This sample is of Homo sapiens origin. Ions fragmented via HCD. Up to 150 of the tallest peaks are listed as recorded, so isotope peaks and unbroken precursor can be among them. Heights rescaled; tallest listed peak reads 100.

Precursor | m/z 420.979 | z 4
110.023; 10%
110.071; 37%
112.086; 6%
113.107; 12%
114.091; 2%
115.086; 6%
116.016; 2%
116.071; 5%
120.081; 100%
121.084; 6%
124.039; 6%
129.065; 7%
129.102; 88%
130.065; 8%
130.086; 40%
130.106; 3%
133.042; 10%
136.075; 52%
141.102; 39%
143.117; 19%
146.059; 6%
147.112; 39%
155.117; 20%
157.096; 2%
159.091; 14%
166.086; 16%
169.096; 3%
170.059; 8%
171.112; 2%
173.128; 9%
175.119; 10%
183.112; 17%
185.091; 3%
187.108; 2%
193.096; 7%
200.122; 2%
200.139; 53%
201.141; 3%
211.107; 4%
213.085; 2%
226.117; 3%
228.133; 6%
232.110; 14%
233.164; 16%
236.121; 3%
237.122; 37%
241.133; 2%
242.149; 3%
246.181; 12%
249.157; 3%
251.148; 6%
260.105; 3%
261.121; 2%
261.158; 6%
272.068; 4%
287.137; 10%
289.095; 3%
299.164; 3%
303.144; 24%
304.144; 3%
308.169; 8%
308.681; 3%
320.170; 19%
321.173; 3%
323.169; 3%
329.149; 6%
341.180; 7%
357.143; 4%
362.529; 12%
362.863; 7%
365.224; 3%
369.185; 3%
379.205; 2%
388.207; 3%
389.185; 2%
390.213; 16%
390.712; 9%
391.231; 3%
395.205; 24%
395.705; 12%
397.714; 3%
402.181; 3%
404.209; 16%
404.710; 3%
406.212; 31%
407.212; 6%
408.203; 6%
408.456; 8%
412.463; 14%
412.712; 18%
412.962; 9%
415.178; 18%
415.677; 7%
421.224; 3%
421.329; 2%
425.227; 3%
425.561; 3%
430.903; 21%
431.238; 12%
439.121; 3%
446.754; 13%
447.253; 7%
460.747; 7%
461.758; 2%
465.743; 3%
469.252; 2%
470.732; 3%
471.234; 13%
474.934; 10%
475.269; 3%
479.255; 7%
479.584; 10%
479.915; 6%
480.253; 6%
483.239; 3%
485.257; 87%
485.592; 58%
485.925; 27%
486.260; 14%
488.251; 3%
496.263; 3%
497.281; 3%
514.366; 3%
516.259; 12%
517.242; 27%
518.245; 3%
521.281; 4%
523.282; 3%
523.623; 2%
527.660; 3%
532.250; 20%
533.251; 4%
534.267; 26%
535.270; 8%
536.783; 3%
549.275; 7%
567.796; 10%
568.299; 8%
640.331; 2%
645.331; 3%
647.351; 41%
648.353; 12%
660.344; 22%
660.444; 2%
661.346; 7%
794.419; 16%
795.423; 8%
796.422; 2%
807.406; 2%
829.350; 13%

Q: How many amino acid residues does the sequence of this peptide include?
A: It contains 13 residues.

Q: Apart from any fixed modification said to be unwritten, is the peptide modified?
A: Yes. Present: carbamidomethylation on C11.

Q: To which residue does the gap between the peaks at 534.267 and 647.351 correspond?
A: Between the peaks lies a gap of 113.084, matching leucine or isoleucine (L/I), for which the residue mass is 113.084.

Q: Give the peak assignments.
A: 147.112 = y1 +K, 246.181 = y2 +V, 406.212 = y3 +C(+57.02), 534.267 = y4 +Q, 647.351 = y5 +L, 794.419 = y6 +F, 397.714 = y6++, 461.758 = y7++ +K, 567.796 = y9++ +PD, 430.903 = y10+++ +R, 485.257 = y11+++ +Y, 228.133 = b2 +NI, 129.102 = y1-H2O, 130.086 = y1-NH3, 389.185 = y3-NH3, 516.259 = y4-H2O, 517.242 = y4-NH3, 211.107 = b2-NH3, 200.139 = a2, 341.180 = int PDK, 369.185 = int RPD, 402.181 = int LQC(+57.02), 488.251 = int PDKF, 497.281 = int RPDK, 532.250 = int YRPD, 112.086 = imm R-NH3, 120.081 = imm F, 133.042 = imm C(cam), 136.075 = imm Y, 121.084 = imm F isotope, 130.106 = y1-H2O isotope, 201.141 = a2 isotope, 407.212 = y3 isotope, 431.238 = y10+++ isotope, 485.592 = y11+++ isotope, 485.925 = y11+++ 2nd isotope, 486.260 = y11+++ 3rd isotope, 518.245 = y4-NH3 isotope, 533.251 = int YRPD isotope, 535.270 = y4 isotope, 568.299 = y9++ isotope, 648.353 = y5 isotope, 795.423 = y6 isotope, 796.422 = y6 2nd isotope

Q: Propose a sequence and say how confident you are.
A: NIYRPDKFLQC(+57.02)VK, probability 0.99

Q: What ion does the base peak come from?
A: The ion imm F gives the peak at m/z 120.081; it corresponds to the immonium ion of phenylalanine.